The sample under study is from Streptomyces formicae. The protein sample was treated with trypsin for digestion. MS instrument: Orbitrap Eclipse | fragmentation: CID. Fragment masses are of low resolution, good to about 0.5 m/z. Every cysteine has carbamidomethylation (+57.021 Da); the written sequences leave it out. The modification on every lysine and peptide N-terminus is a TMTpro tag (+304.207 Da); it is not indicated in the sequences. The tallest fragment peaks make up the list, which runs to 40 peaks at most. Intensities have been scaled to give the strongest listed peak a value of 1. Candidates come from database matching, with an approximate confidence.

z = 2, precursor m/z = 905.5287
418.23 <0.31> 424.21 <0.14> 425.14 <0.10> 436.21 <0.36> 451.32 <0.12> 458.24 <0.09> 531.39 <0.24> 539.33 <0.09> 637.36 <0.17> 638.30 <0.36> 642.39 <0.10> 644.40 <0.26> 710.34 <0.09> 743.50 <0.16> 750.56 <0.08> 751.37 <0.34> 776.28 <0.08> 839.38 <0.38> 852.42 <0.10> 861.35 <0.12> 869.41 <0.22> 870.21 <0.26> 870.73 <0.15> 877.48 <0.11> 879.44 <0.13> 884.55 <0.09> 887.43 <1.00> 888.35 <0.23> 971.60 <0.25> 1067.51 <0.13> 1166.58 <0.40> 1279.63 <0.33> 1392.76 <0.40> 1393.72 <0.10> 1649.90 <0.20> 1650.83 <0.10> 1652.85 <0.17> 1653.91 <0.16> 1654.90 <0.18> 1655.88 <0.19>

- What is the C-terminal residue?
  That is arginine (R).

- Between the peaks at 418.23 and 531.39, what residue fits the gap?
  The residue matching the gap of 113.16 is leucine or isoleucine (L/I), residue mass 113.08.

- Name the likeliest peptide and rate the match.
  LLIVIDEFASMVR - very strong

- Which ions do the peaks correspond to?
  b1 = 418.23; b2 = 531.39; b3 = 644.40; y6 = 710.34; b4 = 743.50; y7 = 839.38; b6 = 971.60; y9 = 1067.51; y10 = 1166.58; y11 = 1279.63; y12 = 1392.76; y12 isotope = 1393.72

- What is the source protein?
  FtsK/SpoIIIE family protein, putative EssC component of Type VII secretion system (KY5_4642c, A0A291QD03), residues 872 to 884.